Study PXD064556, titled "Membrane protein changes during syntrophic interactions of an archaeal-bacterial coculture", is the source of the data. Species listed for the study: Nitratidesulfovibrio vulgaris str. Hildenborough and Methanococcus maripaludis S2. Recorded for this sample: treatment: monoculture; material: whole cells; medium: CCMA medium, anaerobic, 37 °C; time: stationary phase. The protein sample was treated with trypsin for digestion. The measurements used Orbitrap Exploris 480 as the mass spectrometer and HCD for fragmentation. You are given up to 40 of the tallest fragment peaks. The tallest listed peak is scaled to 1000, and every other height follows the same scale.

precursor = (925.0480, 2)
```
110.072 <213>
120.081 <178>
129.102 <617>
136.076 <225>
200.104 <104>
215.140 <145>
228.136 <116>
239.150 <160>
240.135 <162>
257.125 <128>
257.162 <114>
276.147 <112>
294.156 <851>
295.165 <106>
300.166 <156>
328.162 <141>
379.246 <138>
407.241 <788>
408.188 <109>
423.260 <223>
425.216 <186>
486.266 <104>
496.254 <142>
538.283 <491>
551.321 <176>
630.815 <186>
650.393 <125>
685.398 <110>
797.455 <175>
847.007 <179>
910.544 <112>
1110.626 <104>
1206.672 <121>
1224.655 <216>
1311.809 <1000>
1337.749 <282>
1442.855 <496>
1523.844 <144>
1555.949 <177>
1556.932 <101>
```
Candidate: GVHIMPILLDLMGLAKK (confidence 0.90)
Calculated mass: 1848.0729 Da
Mass error: +4.6 ppm
Bonds covered: 4 of 16
Protein: 2,3-bisphosphoglycerate-independent phosphoglycerate mutase (apgM, Q6LXB3)
Position in protein: 387-403
Protein's organism: Methanococcus maripaludis
Observed mass: 1848.081 Da
Matched peaks: 110.072 imm. H, 129.102 a(2), 276.147 b(3)-H2O, 294.156 b(3), 379.246 a(4), 407.241 b(4), 538.283 b(5), 847.007 y(15)++, 1311.809 y(12), 1442.855 y(13), 1555.949 y(14)
Looks chimeric with: GAAGASVLNAELFVQKYL (2+, m/z 926.01): 200.104 b(3), 257.125 b(4), 295.165 y(2), 328.162 b(5), 423.260 y(3), 551.321 y(4), 650.393 y(5), 797.455 y(6), 910.544 y(7), 1110.626 y(9), 1337.749 y(11)